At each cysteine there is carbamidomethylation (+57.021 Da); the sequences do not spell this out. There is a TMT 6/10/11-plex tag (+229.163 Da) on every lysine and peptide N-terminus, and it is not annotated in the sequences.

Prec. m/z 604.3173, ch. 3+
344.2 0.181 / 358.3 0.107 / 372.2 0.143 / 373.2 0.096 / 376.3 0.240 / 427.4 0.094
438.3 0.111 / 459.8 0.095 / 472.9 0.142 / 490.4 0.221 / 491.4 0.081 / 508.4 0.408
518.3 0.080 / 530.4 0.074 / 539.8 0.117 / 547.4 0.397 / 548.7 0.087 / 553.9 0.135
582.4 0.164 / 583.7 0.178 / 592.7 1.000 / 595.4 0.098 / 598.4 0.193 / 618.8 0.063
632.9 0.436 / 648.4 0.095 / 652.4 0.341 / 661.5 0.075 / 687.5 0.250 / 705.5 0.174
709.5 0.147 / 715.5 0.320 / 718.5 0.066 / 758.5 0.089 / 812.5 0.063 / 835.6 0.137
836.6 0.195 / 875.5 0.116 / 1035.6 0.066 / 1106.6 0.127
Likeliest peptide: MALGICCAGTGNK 99%
Elemental formula: C69[13C]8H133N19[15N]2O22S3; Precursor error: -0.3 ppm; Intensity explained: 61%; Backbone bonds with an ion: 8 of 12; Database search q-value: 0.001; Stretches of unproven order: M1-I5
Fragment ions: y1-18 or b5^2 = 358.3, y1 = 376.3, b6^2 = 438.3, y7-18^2 = 459.8, y2 = 490.4, y2+i = 491.4, b7^2 = 518.3, y3-17 = 530.4, y8-18^2 = 539.8, y3 = 547.4, y8^2 = 548.7, b8^2 = 553.9, b9^2 = 582.4, precursor-18^3 = 598.4, b10^2 = 632.9, y4 = 648.4, b11-18^2 = 652.4, b11^2 = 661.5, y5-18 or a5 = 687.5, y5 = 705.5, b12-18^2 = 709.5, b5 = 715.5, b12^2 = 718.5, y6-18 = 758.5, b6 = 875.5, b7 = 1035.6, b8 = 1106.6

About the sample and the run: Sample source (organism): Homo sapiens. Proteins were digested with trypsin. Mass spectrometer Orbitrap Fusion Lumos, fragmentation CID. Fragment m/z values are accurate only to about 0.5.